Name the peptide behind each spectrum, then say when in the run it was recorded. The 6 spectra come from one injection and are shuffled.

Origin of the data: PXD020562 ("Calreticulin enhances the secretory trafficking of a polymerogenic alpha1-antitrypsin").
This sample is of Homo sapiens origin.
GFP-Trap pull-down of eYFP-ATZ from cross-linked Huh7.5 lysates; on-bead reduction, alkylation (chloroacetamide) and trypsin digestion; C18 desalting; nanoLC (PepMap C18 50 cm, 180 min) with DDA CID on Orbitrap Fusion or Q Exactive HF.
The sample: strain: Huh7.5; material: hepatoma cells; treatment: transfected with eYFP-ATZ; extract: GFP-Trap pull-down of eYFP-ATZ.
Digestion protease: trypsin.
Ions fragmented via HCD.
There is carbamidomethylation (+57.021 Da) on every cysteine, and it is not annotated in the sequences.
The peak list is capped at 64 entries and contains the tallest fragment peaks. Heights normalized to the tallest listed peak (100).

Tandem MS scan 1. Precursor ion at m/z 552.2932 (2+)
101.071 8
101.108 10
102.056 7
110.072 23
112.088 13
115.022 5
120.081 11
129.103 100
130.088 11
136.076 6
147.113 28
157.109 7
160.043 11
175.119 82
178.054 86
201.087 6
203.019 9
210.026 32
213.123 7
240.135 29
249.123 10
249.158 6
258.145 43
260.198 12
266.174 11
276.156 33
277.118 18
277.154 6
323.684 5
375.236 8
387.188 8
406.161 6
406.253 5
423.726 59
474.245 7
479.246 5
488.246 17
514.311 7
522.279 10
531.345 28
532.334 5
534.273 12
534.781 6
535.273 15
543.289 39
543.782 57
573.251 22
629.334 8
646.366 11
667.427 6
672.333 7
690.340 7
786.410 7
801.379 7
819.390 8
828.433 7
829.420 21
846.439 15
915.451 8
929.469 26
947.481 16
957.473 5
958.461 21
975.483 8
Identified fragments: y1 (175.12), y7^2+ (423.73), prec-NH3^2+ (543.78), b2 (258.15), prec-H2O^2+ (543.29), b2-H2O (240.14), y4 (531.35), b8 (929.47), b5 (573.25), y7-NH3 (829.42), y8-NH3 (958.46), y8^2+ (488.25), y7 (846.44), Imm-R-NH3 (112.09), y5 (646.37), y4^2+ (266.17), a1 (101.11), y8 (975.48), b7^2+ (387.19), y5-NH3 (629.33), y7-H2O (828.43), y4-NH3 (514.31), Imm-E (102.06), y1-H2O (157.11), internal-EA (201.09), y8-H2O^2+ (479.25), y5^2+ (323.68), y8-H2O (957.47)
Leading candidate: KEAEDSLRR
Confidence: 0.99
RT: 30.6 min

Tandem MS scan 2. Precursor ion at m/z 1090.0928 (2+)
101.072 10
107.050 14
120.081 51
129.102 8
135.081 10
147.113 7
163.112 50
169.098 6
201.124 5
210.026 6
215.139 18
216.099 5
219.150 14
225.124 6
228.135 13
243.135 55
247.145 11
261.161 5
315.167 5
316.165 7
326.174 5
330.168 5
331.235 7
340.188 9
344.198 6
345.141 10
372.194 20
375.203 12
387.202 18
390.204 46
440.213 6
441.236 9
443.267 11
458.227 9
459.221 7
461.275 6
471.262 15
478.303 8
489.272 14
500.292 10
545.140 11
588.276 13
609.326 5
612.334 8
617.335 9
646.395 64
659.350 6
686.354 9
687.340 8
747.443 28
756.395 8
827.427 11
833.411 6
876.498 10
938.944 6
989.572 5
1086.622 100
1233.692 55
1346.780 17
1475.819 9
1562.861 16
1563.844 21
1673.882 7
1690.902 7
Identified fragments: y10 (1086.62), y6 (646.40), b2 (243.14), y11 (1233.69), Imm-F (120.08), b3 (390.20), y7 (747.44), b3-H2O (372.19), a2 (215.14), internal-PAFA (387.20), y12 (1346.78), y14 (1562.86), b4-H2O (471.26), b4 (489.27), internal-FV-CO (219.15), internal-VQ (228.14), internal-FVQ (375.20), internal-FV (247.15), internal-PAFAI (500.29), internal-QSE (345.14), Imm-Q (101.07), internal-QSEI (458.23), internal-PLE (340.19), internal-PLET (441.24), b5 (617.34), b6-H2O (686.35), y13 (1475.82), b6-NH3 (687.34), y4 (478.30), y1-H2O (129.10), y15-NH3 (1673.88), y1 (147.11), y3 (331.24), internal-PAF (316.17), y15 (1690.90), b2-H2O (225.12), b7 (833.41), y4-NH3 (461.28), internal-PA (169.10), internal-LF (261.16), internal-PLETPA (609.33), y9 (989.57), internal-QS (216.10), internal-SEI (330.17), internal-VQS (315.17)
Leading candidate: ELFVQSEIFPLETPAFAIK
Confidence: 0.99
RT: 136.8 min

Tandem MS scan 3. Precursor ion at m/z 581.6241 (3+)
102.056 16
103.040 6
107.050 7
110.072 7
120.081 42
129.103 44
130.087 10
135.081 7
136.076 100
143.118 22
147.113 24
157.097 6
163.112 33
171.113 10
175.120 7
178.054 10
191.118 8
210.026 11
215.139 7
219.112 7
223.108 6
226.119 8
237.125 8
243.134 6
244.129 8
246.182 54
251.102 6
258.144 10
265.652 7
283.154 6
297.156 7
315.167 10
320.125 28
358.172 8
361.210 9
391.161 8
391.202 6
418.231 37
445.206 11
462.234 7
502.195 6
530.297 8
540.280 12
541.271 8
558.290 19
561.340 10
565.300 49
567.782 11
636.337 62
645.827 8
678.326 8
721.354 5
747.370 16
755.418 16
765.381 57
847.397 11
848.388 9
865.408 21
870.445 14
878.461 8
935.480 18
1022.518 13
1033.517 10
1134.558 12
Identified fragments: Imm-Y (136.08), y6 (636.34), y7 (765.38), y2 (246.18), y5 (565.30), y1-H2O (129.10), Imm-F (120.08), y4 (418.23), internal-FGD (320.13), y1 (147.11), internal-GL-CO (143.12), b8 (865.41), b5 (558.29), y9 (935.48), Imm-E (102.06), y7-H2O (747.37), y10 (1022.52), b5-H2O (540.28), b8-H2O (847.40), b4 (445.21), y1-NH3 (130.09), internal-SGL (258.14), internal-NSI (315.17), internal-GL (171.11), b8-NH3 (848.39), y3 (361.21), internal-AFGD (391.16), b2-H2O (226.12), a5 (530.30), b2 (244.13), internal-AF-CO (191.12), y8 (878.46), b3 (358.17), internal-NSI-H2O (297.16), internal-LE-CO (215.14), internal-AF (219.11), internal-LE (243.13), internal-YS (251.10), b4^2+ (223.11), y5^2+ (283.15), b6 (721.35)
Leading candidate: DKNSIYSGLEAFGDVK
Confidence: 0.99
RT: 101.3 min

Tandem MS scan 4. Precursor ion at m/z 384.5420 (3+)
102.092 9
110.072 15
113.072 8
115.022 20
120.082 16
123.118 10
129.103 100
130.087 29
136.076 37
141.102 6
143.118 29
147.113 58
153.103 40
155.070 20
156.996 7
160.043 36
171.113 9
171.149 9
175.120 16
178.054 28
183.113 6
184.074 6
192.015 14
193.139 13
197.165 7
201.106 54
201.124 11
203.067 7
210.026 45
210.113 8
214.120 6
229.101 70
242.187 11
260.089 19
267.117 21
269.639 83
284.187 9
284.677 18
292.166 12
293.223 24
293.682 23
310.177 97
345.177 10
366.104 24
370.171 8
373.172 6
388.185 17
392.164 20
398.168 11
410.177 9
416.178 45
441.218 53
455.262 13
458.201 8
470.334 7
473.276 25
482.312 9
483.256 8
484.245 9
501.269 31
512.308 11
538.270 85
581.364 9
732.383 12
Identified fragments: y1-H2O (129.10), y2 (310.18), y4 (538.27), y4^2+ (269.64), y1 (147.11), y3 (441.22), Imm-Y (136.08), b5 (501.27), y1-NH3 (130.09), a5 (473.28), internal-PMY (392.16), internal-SDG (260.09), internal-KSDG (388.19), y2-H2O (292.17), b2 (242.19), b5-NH3 (484.25), b5-H2O (483.26), internal-SDGI (373.17)
Leading candidate: LKSDGIPMYK
Confidence: 0.99
RT: 55.1 min

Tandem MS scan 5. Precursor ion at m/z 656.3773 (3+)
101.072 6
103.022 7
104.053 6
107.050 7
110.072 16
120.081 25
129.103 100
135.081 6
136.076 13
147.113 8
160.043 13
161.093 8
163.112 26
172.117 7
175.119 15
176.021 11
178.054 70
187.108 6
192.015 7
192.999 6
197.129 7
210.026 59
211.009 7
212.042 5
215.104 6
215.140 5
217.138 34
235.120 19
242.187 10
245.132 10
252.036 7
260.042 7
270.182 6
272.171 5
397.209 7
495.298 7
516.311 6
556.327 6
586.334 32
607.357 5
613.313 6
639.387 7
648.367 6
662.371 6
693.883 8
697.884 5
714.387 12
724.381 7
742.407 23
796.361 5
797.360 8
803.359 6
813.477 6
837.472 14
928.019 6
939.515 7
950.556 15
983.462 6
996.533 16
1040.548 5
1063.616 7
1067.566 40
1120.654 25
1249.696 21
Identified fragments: Imm-F (120.08), y10 (1120.65), y13^2+ (742.41), y11 (1249.70), Imm-H (110.07), y8 (950.56), y7 (837.47), Imm-Y (136.08), b2 (242.19), y2 (161.09), y12^2+ (693.88), y6 (724.38), b14-H2O^2+ (813.48)
Leading candidate: LKLEPHEGLLLRFPYAA
Confidence: 0.99
RT: 101.7 min

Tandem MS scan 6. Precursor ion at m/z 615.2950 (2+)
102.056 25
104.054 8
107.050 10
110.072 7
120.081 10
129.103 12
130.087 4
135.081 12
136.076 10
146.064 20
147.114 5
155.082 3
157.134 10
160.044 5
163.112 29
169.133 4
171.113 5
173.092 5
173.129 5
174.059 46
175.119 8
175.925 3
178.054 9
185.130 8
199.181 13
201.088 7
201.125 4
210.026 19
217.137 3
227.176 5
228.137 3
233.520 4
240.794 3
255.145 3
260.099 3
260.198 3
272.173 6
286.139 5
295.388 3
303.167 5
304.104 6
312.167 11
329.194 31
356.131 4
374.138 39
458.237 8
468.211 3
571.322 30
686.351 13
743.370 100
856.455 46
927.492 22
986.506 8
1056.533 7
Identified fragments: y7 (743.37), b1 (174.06), y8 (856.46), b3 (374.14), y3 (329.19), y5 (571.32), Imm-E (102.06), y9 (927.49), a1 (146.06), y6 (686.35), y3-NH3 (312.17), internal-AL-CO (157.13), y1 (175.12), y4 (458.24), Imm-M (104.05), internal-AL (185.13), y10 (1056.53), internal-EA (201.09), y2 (272.17), internal-EA-CO (173.09), internal-LGD (286.14), internal-LG (171.11), b3-H2O (356.13), internal-GP (155.08), y2-NH3 (255.15)
Leading candidate: (+42.01)-MEALGDLEGPR
Confidence: 0.99
RT: 126.5 min